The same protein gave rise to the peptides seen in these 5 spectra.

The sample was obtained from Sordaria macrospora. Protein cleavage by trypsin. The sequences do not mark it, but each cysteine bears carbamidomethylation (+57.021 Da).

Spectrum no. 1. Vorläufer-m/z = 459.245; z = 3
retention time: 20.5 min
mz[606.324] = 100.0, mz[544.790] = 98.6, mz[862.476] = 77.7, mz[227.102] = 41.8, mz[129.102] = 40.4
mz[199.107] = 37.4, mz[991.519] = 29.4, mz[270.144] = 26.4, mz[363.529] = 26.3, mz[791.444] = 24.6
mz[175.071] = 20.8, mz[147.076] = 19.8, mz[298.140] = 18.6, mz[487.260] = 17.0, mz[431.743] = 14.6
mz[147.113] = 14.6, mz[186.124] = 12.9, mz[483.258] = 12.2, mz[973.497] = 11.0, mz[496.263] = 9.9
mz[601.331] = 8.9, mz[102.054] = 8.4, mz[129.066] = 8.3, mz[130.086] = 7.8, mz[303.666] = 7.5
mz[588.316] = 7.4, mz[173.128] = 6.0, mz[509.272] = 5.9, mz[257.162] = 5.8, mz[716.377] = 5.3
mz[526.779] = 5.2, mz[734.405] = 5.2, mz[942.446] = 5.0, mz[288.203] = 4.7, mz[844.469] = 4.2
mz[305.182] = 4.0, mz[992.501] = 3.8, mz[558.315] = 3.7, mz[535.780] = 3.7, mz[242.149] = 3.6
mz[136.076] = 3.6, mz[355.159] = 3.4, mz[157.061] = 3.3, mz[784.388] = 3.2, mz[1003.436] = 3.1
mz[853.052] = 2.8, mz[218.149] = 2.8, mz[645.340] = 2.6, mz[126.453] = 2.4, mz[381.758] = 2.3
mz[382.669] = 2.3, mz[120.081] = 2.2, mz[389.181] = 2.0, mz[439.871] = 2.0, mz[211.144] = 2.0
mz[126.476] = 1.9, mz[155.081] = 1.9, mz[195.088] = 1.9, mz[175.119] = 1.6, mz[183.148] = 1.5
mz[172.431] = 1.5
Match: SSLPEAGKPGFSAK (prob. 0.99)
Annotation:
mz[606.324] = 100.0 y6, mz[544.790] = 98.6 y11(2+), mz[862.476] = 77.7 y9, mz[227.102] = 41.8 internal-PE, mz[129.102] = 40.4 y1-H2O
mz[199.107] = 37.4 internal-PE-CO, mz[991.519] = 29.4 y10, mz[270.144] = 26.4 b3-H2O, mz[363.529] = 26.3 y11(3+), mz[791.444] = 24.6 y8
mz[175.071] = 20.8 b2, mz[147.076] = 19.8 a2, mz[298.140] = 18.6 internal-PEA, mz[487.260] = 17.0 y10-H2O(2+), mz[431.743] = 14.6 y9(2+)
mz[147.113] = 14.6 y1, mz[186.124] = 12.9 internal-GK, mz[483.258] = 12.2 internal-PEAGK, mz[973.497] = 11.0 ?, mz[496.263] = 9.9 y10(2+)
mz[601.331] = 8.9 y12(2+), mz[102.054] = 8.4 imm E, mz[129.066] = 8.3 internal-AG, mz[130.086] = 7.8 y1-NH3, mz[303.666] = 7.5 y6(2+)
mz[588.316] = 7.4 y6-H2O, mz[173.128] = 6.0 ?, mz[509.272] = 5.9 y5, mz[257.162] = 5.8 internal-AGK, mz[716.377] = 5.3 ?
mz[526.779] = 5.2 ?, mz[734.405] = 5.2 ?, mz[942.446] = 5.0 ?, mz[288.203] = 4.7 ?, mz[844.469] = 4.2 y9-H2O
mz[305.182] = 4.0 y3, mz[992.501] = 3.8 ?, mz[558.315] = 3.7 ?, mz[535.780] = 3.7 y11-H2O(2+), mz[242.149] = 3.6 ?
mz[136.076] = 3.6 ?, mz[355.159] = 3.4 internal-PEAG, mz[157.061] = 3.3 b2-H2O, mz[784.388] = 3.2 ?, mz[1003.436] = 3.1 ?
mz[853.052] = 2.8 ?, mz[218.149] = 2.8 y2, mz[645.340] = 2.6 ?, mz[126.453] = 2.4 ?, mz[381.758] = 2.3 ?
mz[382.669] = 2.3 ?, mz[120.081] = 2.2 imm F, mz[389.181] = 2.0 internal-PGFS, mz[439.871] = 2.0 ?, mz[211.144] = 2.0 internal-LP
mz[126.476] = 1.9 ?, mz[155.081] = 1.9 internal-PG, mz[195.088] = 1.9 ?, mz[175.119] = 1.6 ?, mz[183.148] = 1.5 internal-LP-CO
mz[172.431] = 1.5 ?

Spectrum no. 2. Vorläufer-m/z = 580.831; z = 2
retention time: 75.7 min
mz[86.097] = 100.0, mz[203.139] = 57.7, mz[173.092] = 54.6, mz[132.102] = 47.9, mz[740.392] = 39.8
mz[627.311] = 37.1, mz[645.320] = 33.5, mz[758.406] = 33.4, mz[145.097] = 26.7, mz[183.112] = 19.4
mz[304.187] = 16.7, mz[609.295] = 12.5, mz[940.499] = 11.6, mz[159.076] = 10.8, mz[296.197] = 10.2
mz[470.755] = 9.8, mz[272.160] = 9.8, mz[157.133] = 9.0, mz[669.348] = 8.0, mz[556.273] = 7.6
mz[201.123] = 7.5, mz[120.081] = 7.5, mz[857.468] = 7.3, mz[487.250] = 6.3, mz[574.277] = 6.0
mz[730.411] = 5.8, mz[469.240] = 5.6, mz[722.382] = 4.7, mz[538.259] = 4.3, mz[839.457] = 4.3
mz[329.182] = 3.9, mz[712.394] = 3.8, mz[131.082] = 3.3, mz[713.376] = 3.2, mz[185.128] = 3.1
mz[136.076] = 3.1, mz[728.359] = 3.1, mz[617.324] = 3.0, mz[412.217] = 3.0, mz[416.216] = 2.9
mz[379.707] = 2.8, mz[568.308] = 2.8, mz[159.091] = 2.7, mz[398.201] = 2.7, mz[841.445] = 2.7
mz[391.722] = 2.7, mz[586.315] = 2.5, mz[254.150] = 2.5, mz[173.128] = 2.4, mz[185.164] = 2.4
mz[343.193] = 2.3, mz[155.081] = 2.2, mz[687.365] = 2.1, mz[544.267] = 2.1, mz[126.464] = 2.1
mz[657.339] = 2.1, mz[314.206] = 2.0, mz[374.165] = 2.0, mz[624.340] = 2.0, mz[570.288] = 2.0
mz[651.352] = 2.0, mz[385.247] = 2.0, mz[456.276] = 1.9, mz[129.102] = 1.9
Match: TGLGSSAALVTAL (prob. 0.95); else TGLGSASALVTAL (prob. 0.05)
The order of two neighbouring residues is in doubt.
Annotation, assuming the first:
mz[86.097] = 100.0 imm L/I, mz[203.139] = 57.7 y2, mz[173.092] = 54.6 internal-TA, mz[132.102] = 47.9 y1, mz[740.392] = 39.8 b9-H2O
mz[627.311] = 37.1 b8-H2O, mz[645.320] = 33.5 b8, mz[758.406] = 33.4 b9, mz[145.097] = 26.7 internal-TA-CO, mz[183.112] = 19.4 internal-VT-H2O
mz[304.187] = 16.7 y3, mz[609.295] = 12.5 ?, mz[940.499] = 11.6 ?, mz[159.076] = 10.8 b2, mz[296.197] = 10.2 internal-LVT-H2O
mz[470.755] = 9.8 ?, mz[272.160] = 9.8 b3, mz[157.133] = 9.0 ?, mz[669.348] = 8.0 ?, mz[556.273] = 7.6 b7-H2O
mz[201.123] = 7.5 internal-VT, mz[120.081] = 7.5 ?, mz[857.468] = 7.3 b10, mz[487.250] = 6.3 ?, mz[574.277] = 6.0 b7
mz[730.411] = 5.8 a9, mz[469.240] = 5.6 ?, mz[722.382] = 4.7 ?, mz[538.259] = 4.3 ?, mz[839.457] = 4.3 b10-H2O
mz[329.182] = 3.9 b4, mz[712.394] = 3.8 ?, mz[131.082] = 3.3 a2, mz[713.376] = 3.2 ?, mz[185.128] = 3.1 y2-H2O
mz[136.076] = 3.1 ?, mz[728.359] = 3.1 ?, mz[617.324] = 3.0 a8, mz[412.217] = 3.0 ?, mz[416.216] = 2.9 b5
mz[379.707] = 2.8 ?, mz[568.308] = 2.8 ?, mz[159.091] = 2.7 ?, mz[398.201] = 2.7 b5-H2O, mz[841.445] = 2.7 ?
mz[391.722] = 2.7 ?, mz[586.315] = 2.5 ?, mz[254.150] = 2.5 b3-H2O, mz[173.128] = 2.4 internal-VT-CO, mz[185.164] = 2.4 ?
mz[343.193] = 2.3 ?, mz[155.081] = 2.2 internal-TA-H2O, mz[687.365] = 2.1 ?, mz[544.267] = 2.1 ?, mz[126.464] = 2.1 ?
mz[657.339] = 2.1 ?, mz[314.206] = 2.0 internal-LVT, mz[374.165] = 2.0 ?, mz[624.340] = 2.0 ?, mz[570.288] = 2.0 ?
mz[651.352] = 2.0 ?, mz[385.247] = 2.0 y4-H2O, mz[456.276] = 1.9 ?, mz[129.102] = 1.9 ?

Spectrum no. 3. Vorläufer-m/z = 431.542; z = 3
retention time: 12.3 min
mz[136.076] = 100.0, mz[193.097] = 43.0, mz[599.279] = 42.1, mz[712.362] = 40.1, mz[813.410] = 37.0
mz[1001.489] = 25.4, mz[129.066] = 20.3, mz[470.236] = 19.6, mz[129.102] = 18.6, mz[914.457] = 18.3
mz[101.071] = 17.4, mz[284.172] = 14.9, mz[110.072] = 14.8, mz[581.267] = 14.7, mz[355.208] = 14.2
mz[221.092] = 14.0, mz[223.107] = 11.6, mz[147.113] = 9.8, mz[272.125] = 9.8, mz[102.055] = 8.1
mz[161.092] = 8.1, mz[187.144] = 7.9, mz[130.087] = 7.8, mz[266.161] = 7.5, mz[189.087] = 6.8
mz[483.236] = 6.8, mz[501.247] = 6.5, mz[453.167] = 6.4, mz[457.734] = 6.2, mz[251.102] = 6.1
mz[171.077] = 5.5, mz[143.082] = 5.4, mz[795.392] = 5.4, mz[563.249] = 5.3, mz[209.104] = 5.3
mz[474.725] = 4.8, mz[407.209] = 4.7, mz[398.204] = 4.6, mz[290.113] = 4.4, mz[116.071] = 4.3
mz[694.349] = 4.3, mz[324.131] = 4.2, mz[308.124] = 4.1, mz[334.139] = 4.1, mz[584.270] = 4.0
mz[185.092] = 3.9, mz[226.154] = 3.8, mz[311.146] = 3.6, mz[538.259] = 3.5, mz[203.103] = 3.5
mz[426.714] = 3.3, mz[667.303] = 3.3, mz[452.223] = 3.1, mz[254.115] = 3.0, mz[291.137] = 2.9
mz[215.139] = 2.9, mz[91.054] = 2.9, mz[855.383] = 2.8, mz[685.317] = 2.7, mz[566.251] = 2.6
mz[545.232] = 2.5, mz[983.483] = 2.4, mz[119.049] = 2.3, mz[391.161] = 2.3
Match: AGYSTTLEDAHK (prob. 0.99)
Annotation:
mz[136.076] = 100.0 imm Y, mz[193.097] = 43.0 internal-GY-CO, mz[599.279] = 42.1 y5, mz[712.362] = 40.1 y6, mz[813.410] = 37.0 y7
mz[1001.489] = 25.4 y9, mz[129.066] = 20.3 b2, mz[470.236] = 19.6 y4, mz[129.102] = 18.6 y1-H2O, mz[914.457] = 18.3 y8
mz[101.071] = 17.4 a2, mz[284.172] = 14.9 y2, mz[110.072] = 14.8 imm H, mz[581.267] = 14.7 ?, mz[355.208] = 14.2 y3
mz[221.092] = 14.0 internal-GY, mz[223.107] = 11.6 internal-YS-CO, mz[147.113] = 9.8 y1, mz[272.125] = 9.8 ?, mz[102.055] = 8.1 imm E
mz[161.092] = 8.1 internal-ST-CO, mz[187.144] = 7.9 internal-TL-CO, mz[130.087] = 7.8 y1-NH3, mz[266.161] = 7.5 y2-H2O, mz[189.087] = 6.8 internal-ST
mz[483.236] = 6.8 ?, mz[501.247] = 6.5 y9(2+), mz[453.167] = 6.4 ?, mz[457.734] = 6.2 y8(2+), mz[251.102] = 6.1 internal-YS
mz[171.077] = 5.5 internal-ST-H2O, mz[143.082] = 5.4 ?, mz[795.392] = 5.4 y7-H2O, mz[563.249] = 5.3 b6-H2O, mz[209.104] = 5.3 internal-AH
mz[474.725] = 4.8 ?, mz[407.209] = 4.7 y7(2+), mz[398.204] = 4.6 y7-H2O(2+), mz[290.113] = 4.4 internal-GYS-H2O, mz[116.071] = 4.3 ?
mz[694.349] = 4.3 ?, mz[324.131] = 4.2 internal-DAH, mz[308.124] = 4.1 internal-GYS, mz[334.139] = 4.1 ?, mz[584.270] = 4.0 ?
mz[185.092] = 3.9 internal-TT-H2O, mz[226.154] = 3.8 ?, mz[311.146] = 3.6 ?, mz[538.259] = 3.5 ?, mz[203.103] = 3.5 internal-TT
mz[426.714] = 3.3 ?, mz[667.303] = 3.3 ?, mz[452.223] = 3.1 y4-H2O, mz[254.115] = 3.0 ?, mz[291.137] = 2.9 y5-H2O(2+)
mz[215.139] = 2.9 internal-TL, mz[91.054] = 2.9 ?, mz[855.383] = 2.8 ?, mz[685.317] = 2.7 ?, mz[566.251] = 2.6 ?
mz[545.232] = 2.5 ?, mz[983.483] = 2.4 y9-H2O, mz[119.049] = 2.3 ?, mz[391.161] = 2.3 ?

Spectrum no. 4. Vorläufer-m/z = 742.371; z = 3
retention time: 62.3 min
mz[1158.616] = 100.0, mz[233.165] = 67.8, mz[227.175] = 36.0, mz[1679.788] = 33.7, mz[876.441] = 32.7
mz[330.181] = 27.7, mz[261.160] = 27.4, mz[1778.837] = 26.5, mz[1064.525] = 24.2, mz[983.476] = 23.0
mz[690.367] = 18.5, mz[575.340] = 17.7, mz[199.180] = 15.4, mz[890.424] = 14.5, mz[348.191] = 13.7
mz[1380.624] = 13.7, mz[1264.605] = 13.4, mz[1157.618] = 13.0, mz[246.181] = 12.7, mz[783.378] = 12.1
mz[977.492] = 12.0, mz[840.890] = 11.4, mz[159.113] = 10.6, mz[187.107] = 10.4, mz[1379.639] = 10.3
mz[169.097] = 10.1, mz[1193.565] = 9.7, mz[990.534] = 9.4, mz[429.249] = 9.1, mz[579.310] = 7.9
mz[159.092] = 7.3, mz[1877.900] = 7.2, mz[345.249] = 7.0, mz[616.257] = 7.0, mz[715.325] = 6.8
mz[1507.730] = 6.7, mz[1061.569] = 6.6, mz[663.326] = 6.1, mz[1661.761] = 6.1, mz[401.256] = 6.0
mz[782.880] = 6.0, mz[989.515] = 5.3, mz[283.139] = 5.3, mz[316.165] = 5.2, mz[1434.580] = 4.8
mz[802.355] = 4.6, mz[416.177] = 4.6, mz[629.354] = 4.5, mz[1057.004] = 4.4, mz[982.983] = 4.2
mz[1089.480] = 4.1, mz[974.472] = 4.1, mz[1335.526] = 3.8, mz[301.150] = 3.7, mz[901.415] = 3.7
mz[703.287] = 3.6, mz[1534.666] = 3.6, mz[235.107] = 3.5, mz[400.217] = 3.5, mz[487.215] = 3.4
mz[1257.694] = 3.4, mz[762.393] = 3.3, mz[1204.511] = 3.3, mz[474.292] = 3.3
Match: LFSVVN(deam)GKDAESTWDTEVVK (prob. 0.98)
Annotation:
mz[1158.616] = 100.0 ?, mz[233.165] = 67.8 a2, mz[227.175] = 36.0 ?, mz[1679.788] = 33.7 y15, mz[876.441] = 32.7 y7
mz[330.181] = 27.7 b3-H2O, mz[261.160] = 27.4 b2, mz[1778.837] = 26.5 y16, mz[1064.525] = 24.2 y9, mz[983.476] = 23.0 ?
mz[690.367] = 18.5 y6, mz[575.340] = 17.7 y5, mz[199.180] = 15.4 ?, mz[890.424] = 14.5 ?, mz[348.191] = 13.7 b3
mz[1380.624] = 13.7 ?, mz[1264.605] = 13.4 y11, mz[1157.618] = 13.0 ?, mz[246.181] = 12.7 y2, mz[783.378] = 12.1 ?
mz[977.492] = 12.0 y8, mz[840.890] = 11.4 ?, mz[159.113] = 10.6 internal-SV-CO, mz[187.107] = 10.4 internal-SV, mz[1379.639] = 10.3 y12
mz[169.097] = 10.1 internal-SV-H2O, mz[1193.565] = 9.7 y10, mz[990.534] = 9.4 ?, mz[429.249] = 9.1 b4-H2O, mz[579.310] = 7.9 ?
mz[159.092] = 7.3 imm W, mz[1877.900] = 7.2 y17, mz[345.249] = 7.0 y3, mz[616.257] = 7.0 ?, mz[715.325] = 6.8 ?
mz[1507.730] = 6.7 y13, mz[1061.569] = 6.6 ?, mz[663.326] = 6.1 ?, mz[1661.761] = 6.1 y15-H2O, mz[401.256] = 6.0 ?
mz[782.880] = 6.0 y14(2+), mz[989.515] = 5.3 ?, mz[283.139] = 5.3 ?, mz[316.165] = 5.2 ?, mz[1434.580] = 4.8 ?
mz[802.355] = 4.6 ?, mz[416.177] = 4.6 internal-N(deam)GKD, mz[629.354] = 4.5 ?, mz[1057.004] = 4.4 ?, mz[982.983] = 4.2 y18(2+)
mz[1089.480] = 4.1 ?, mz[974.472] = 4.1 y18-NH3(2+), mz[1335.526] = 3.8 ?, mz[301.150] = 3.7 internal-N(deam)GK, mz[901.415] = 3.7 ?
mz[703.287] = 3.6 ?, mz[1534.666] = 3.6 ?, mz[235.107] = 3.5 internal-FS, mz[400.217] = 3.5 internal-VN(deam)GK, mz[487.215] = 3.4 ?
mz[1257.694] = 3.4 ?, mz[762.393] = 3.3 ?, mz[1204.511] = 3.3 ?, mz[474.292] = 3.3 y4

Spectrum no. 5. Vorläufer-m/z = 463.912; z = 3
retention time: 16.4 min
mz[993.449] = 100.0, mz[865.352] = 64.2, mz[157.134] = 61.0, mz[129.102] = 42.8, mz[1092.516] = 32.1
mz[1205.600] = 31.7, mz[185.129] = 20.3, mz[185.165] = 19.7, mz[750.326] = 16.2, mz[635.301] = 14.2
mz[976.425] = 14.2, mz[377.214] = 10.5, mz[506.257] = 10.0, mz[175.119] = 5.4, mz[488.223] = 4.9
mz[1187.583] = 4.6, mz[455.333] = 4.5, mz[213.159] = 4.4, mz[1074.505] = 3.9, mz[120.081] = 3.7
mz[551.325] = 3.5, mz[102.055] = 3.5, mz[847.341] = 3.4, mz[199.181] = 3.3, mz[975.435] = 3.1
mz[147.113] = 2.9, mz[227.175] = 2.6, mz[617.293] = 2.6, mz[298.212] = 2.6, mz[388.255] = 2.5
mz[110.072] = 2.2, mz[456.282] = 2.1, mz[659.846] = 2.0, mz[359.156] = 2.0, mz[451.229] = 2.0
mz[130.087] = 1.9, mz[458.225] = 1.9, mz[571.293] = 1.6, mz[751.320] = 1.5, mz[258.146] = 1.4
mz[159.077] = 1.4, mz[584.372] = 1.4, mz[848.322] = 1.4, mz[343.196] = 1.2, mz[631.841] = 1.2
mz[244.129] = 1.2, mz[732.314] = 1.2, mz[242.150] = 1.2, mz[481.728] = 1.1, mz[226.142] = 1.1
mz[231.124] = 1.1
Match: ALLVKDDEETTR (prob. 0.99)
Annotation:
mz[993.449] = 100.0 y8, mz[865.352] = 64.2 y7, mz[157.134] = 61.0 a2, mz[129.102] = 42.8 ?, mz[1092.516] = 32.1 y9
mz[1205.600] = 31.7 y10, mz[185.129] = 20.3 b2, mz[185.165] = 19.7 internal-LV-CO, mz[750.326] = 16.2 y6, mz[635.301] = 14.2 y5
mz[976.425] = 14.2 y8-NH3, mz[377.214] = 10.5 y3, mz[506.257] = 10.0 y4, mz[175.119] = 5.4 y1, mz[488.223] = 4.9 y8-H2O(2+)
mz[1187.583] = 4.6 y10-H2O, mz[455.333] = 4.5 ?, mz[213.159] = 4.4 internal-LV, mz[1074.505] = 3.9 y9-H2O, mz[120.081] = 3.7 ?
mz[551.325] = 3.5 ?, mz[102.055] = 3.5 imm E, mz[847.341] = 3.4 y7-H2O, mz[199.181] = 3.3 internal-LL-CO, mz[975.435] = 3.1 y8-H2O
mz[147.113] = 2.9 ?, mz[227.175] = 2.6 internal-LL, mz[617.293] = 2.6 y5-H2O, mz[298.212] = 2.6 b3, mz[388.255] = 2.5 ?
mz[110.072] = 2.2 ?, mz[456.282] = 2.1 internal-LVKD, mz[659.846] = 2.0 y11(2+), mz[359.156] = 2.0 internal-KDD, mz[451.229] = 2.0 ?
mz[130.087] = 1.9 ?, mz[458.225] = 1.9 internal-VKDD, mz[571.293] = 1.6 ?, mz[751.320] = 1.5 ?, mz[258.146] = 1.4 ?
mz[159.077] = 1.4 ?, mz[584.372] = 1.4 ?, mz[848.322] = 1.4 y7-NH3, mz[343.196] = 1.2 internal-VKD, mz[631.841] = 1.2 ?
mz[244.129] = 1.2 internal-KD, mz[732.314] = 1.2 y6-H2O, mz[242.150] = 1.2 ?, mz[481.728] = 1.1 ?, mz[226.142] = 1.1 ?
mz[231.124] = 1.1 ?

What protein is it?
Phosphomevalonate kinase (SMACR_03756, A0A8S8ZFP9).

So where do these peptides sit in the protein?
AGYSTTLEDAHK (154-165), TGLGSSAALVTAL (166-178), SSLPEAGKPGFSAK (243-256), LFSVVNGKDAESTWDTEVVK (257-276), ALLVKDDEETTR (398-409).

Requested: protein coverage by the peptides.
71 of its 450 residues (16%).